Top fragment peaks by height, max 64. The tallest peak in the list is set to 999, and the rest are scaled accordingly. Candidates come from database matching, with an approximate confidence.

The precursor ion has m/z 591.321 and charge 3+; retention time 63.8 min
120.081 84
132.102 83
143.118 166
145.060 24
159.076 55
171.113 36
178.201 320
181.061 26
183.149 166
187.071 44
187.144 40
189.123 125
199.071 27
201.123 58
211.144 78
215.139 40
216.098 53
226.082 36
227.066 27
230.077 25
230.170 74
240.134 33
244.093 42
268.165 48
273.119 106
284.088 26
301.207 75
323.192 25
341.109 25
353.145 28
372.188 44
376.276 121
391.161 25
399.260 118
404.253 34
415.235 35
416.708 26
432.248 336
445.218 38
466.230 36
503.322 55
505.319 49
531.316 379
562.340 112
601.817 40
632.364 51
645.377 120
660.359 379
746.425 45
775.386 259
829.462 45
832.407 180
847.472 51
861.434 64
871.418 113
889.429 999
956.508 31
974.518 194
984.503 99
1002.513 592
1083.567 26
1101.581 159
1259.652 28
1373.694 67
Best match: (tmt)-AMVEN(deam)GGLVTGNPLGI
ID confidence: secure
Alternatives: none found
Elemental formula: C74[13C]4H131N18[15N]O25S
Intensity explained: 73%
Bond coverage: 13 of 15
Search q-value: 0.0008
Protein match: Very long-chain specific acyl-CoA dehydrogenase, mitochondrial (Acadvl, P50544)
Location: 641-656
Fragment annotation:
  132.102 y1
  189.123 y2
  399.260 y4
  301.207 b1
  432.248 b2
  531.316 b3
  660.359 b4
  775.386 b5
  832.407 b6
  889.429 b7
  1002.513 b8
  1101.581 b9
  1259.652 b11
  1373.694 b12
  171.113 y2-H2O
  871.418 b7-H2O
  984.503 b8-H2O
  1083.567 b9-H2O
  404.253 a2
  503.322 a3
  632.364 a4
  861.434 a7
  974.518 a8
  159.076 internal TG
  183.149 internal PL-CO
  201.123 internal VT
  211.144 internal PL
  230.077 internal N(deam)GG
  268.165 internal PLG
  273.119 internal TGN
  372.188 internal VTGN
  230.170 cleaved tag

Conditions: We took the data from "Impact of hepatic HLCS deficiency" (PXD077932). Sample source (organism): Mus musculus. Sample details: run type: fraction series; material: liver; genotype: Hlcs floxed; time: 24 h fasted; tmt mix: eGFP-injected control and iCre-injected Hlcs liver knockout; fraction: 2. Protease for the digest: trypsin. Spectra were acquired by HCD fragmentation; the instrument was Orbitrap Fusion Lumos.